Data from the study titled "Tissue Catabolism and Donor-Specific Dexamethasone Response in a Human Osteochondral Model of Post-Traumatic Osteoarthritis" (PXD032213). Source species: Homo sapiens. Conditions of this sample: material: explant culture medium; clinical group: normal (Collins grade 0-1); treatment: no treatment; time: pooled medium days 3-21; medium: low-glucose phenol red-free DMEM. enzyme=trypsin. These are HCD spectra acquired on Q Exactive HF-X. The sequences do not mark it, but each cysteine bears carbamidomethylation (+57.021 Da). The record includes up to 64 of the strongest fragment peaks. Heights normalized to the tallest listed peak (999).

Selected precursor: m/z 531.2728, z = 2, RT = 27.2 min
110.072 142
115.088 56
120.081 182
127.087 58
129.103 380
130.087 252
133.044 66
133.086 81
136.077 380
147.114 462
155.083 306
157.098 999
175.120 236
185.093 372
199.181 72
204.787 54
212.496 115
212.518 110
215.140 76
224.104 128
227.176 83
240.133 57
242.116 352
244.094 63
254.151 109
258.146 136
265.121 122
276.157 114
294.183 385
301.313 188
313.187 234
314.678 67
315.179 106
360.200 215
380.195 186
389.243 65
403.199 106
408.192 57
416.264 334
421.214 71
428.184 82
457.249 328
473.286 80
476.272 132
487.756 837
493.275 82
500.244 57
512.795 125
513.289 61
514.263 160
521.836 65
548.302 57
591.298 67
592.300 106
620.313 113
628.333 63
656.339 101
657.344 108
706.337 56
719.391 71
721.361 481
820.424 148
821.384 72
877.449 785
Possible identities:
1) SPGVTYYFK [high, 99%]
PTMs: none
Chemical formula: C52H72N10O14
Error: +7.6 ppm
Share of listed intensity explained: 63%
Protein: Fibronectin (FN1, P02751)
Protein positions: 968-976
Observed mass: 1060.531 Da
Ions assigned: a2 157.10, y8²⁺ 487.76, y7 877.45, y5 721.36, y1 147.11, y2 294.18, y1-H2O 129.10, imm(Y) 136.08, b2 185.09, b3 242.12, y3 457.25, int. PG 155.08, y1-NH3 130.09, imm(F) 120.08, y6 820.42, int. GVT 258.15, b3-H2O 224.10, int. TY 265.12, y4 620.31, int. PGV 254.15, int. TYY 428.18, int. GVTY 421.21, int. PG-CO 127.09